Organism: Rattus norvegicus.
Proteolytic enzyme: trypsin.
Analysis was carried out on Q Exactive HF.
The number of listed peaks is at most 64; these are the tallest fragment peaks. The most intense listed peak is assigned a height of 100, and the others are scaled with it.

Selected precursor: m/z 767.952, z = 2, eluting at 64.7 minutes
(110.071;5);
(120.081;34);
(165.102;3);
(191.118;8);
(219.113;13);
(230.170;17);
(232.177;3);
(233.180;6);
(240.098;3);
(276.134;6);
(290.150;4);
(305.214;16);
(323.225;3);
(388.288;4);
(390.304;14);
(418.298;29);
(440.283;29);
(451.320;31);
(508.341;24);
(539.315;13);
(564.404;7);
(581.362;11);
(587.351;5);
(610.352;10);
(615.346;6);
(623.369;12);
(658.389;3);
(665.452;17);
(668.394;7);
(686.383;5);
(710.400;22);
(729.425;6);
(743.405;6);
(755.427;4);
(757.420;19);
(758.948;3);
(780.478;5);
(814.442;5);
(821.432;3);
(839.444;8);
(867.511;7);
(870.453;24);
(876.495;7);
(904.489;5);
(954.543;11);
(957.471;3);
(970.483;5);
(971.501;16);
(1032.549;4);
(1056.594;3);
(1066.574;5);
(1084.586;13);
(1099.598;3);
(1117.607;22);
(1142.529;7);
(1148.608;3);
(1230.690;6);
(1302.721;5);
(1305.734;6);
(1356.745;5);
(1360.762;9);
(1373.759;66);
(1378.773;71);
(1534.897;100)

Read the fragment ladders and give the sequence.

The 2+ precursor ion, m/z 767.952, has neutral mass 1533.889 Da.

Beginning at water plus a proton (19.018), read the y ions from the C-terminus:
y1 451.320: +432.302 = K(+304.21)
y2 564.404: +113.084 = L/I
y3 665.452: +101.048 = T
y4 780.478: +115.026 = D
y5 867.511: +87.033 = S
y6 954.543: +87.032 = S
y7 1117.607: +163.064 = Y
Beyond the last y ion, up to the whole peptide (MH+): 417.29 = L/I with the terminal +304.21

b series, read from the N-terminus, beginning at a proton (1.007):
b1 418.298: +417.291 = L/I with the terminal +304.21
b2 581.362: +163.064 = Y
b3 668.394: +87.032 = S
b4 755.427: +87.033 = S
b5 870.453: +115.026 = D
b6 971.501: +101.048 = T
b7 1084.586: +113.085 = L/I
Difference between MH+ less water and the last b ion: 432.30 = K(+304.21)

We match the spectrum to (+304.21)-IYSSDTIK(+304.21), calculated mass 1533.890 Da. Caveat: nothing in these steps tells L from I.

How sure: 99%
What each peak is:
ion	m/z
whole tag	305.21
a1	390.30
b1	418.30
y1	451.32
y2	564.40
b2	581.36
y3	665.45
b3	668.39
b4	755.43
precursor-H2O^2	758.95
y4	780.48
y5	867.51
b5	870.45
y6	954.54
b6	971.50
a7	1056.59
b7-H2O	1066.57
b7	1084.59
y7-H2O	1099.60
y7	1117.61
precursor	1534.90